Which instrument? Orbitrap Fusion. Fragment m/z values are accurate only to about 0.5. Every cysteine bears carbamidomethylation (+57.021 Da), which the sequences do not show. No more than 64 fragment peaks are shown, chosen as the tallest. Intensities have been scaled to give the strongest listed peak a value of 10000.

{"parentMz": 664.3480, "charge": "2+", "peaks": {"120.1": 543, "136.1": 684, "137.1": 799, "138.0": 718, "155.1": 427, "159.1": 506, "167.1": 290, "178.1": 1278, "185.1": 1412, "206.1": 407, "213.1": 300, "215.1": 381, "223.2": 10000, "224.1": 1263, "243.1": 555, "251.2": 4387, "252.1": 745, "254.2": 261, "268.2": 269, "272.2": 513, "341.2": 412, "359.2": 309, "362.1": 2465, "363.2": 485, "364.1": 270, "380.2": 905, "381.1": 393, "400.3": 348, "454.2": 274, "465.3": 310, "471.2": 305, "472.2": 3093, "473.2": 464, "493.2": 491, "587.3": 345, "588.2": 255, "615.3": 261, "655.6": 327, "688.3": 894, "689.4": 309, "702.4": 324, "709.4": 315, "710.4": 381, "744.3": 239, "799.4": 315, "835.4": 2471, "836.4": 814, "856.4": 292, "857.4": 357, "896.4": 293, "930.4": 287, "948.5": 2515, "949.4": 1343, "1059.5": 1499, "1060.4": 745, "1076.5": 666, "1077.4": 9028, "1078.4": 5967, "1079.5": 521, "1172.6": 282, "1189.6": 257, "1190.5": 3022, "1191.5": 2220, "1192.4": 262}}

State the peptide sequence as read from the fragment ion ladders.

The neutral mass of the precursor (m/z 664.3480, 2+) is 1326.681 Da.

The y ions, taken from the C-terminus, build up from water plus a proton (19.018):
y? 185.1: +166.1 = a gap that this step does not resolve
y? 272.2: +87.1 = S
y? 359.2: +87.0 = S
y? 472.2: +113.0 = L/I
y? 587.3: +115.1 = D
y? 688.3: +101.0 = T
y? 835.4: +147.1 = F
y? 948.5: +113.1 = L/I
y? 1077.4: +128.9 = E
y? 1190.5: +113.1 = L/I
Gap from the last y ion to MH+: 137.2 = H

b series, N-terminal residue first, counted from a proton (1.007):
b2 251.2: +250.2 = a gap that fits H + L/I, or S + Y (order open)
b3 380.2: +129.0 = E
b4 493.2: +113.0 = L/I
b? 856.4: +363.2 = a gap that this step does not resolve

Together the steps give HLELFTDLSS[gap 166.1], with each open stretch written as its mass. L = Leu or Ile.

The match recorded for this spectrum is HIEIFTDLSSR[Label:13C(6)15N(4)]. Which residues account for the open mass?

R[Label:13C(6)15N(4)] weighs 166.109, for the gap of 166.1.
Peptide mass: 1326.681 Da (calculated).

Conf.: almost certain, 99%
Interpreted peaks: 185.1 y1 +R[Label:13C(6)15N(4)]; 272.2 y2 +S; 359.2 y3 +S; 472.2 y4 +L; 587.3 y5 +D; 688.3 y6 +T; 835.4 y7 +F; 948.5 y8 +I; 1077.4 y9 +E; 1190.5 y10 +I; 251.2 b2 +HI; 380.2 b3 +E; 493.2 b4 +I; 856.4 b7 +FTD; 167.1 y1-18; 254.2 y2-18; 341.2 y3-18; 454.2 y4-18; 930.4 y8-18; 1059.5 y9-18; 1172.6 y10-18; 362.1 b3-18; 223.2 a2; 465.3 a4; 120.1 immonium F; 363.2 b3-18 M+1; 473.2 y4 M+1; 689.4 y6 M+1; 836.4 y7 M+1; 949.4 y8 M+1; 1078.4 y9 M+1; 1191.5 y10 M+1